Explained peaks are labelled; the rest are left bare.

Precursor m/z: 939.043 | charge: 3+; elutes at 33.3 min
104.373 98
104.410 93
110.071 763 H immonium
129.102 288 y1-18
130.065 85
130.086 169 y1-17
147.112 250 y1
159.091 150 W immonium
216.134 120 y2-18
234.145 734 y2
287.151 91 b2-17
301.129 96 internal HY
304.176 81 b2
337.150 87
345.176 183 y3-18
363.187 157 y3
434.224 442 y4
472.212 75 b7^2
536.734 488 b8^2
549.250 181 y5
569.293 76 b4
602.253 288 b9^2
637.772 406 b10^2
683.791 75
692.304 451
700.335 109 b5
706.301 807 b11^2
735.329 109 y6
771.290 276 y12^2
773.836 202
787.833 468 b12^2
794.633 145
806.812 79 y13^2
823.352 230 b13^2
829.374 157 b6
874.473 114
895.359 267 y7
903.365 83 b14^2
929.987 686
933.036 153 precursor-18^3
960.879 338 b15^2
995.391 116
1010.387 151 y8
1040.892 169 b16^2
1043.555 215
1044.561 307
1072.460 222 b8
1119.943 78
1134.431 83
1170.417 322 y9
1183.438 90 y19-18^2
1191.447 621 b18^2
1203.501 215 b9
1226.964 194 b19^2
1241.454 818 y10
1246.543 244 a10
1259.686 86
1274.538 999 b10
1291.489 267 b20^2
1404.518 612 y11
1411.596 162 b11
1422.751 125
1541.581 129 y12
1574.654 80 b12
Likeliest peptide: FRQHMENEMAHYAC(+57.02)DC(+57.02)WDAESK, confident
Modified residues: carbamidomethylation on C14 and carbamidomethylation on C16
Elemental formula: C117H167N35O39S4
Calculated monoisotopic mass: 2814.1043 Da
Backbone bonds with an ion: 19 of 21
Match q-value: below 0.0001
Protein match: Glycine--tRNA ligase (GARS1, P41250)
Position in protein: 429-450
Protein's organism: Homo sapiens

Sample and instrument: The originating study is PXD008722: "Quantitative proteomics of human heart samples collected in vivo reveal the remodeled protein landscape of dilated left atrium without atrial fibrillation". The sample material stems from Homo sapiens. Recorded for this sample: material: right atrium biopsy; clinical group: mitral valve regurgitation; fraction: 6. Digested with trypsin. Fragmentation was carried out by HCD, with Q Exactive as the instrument.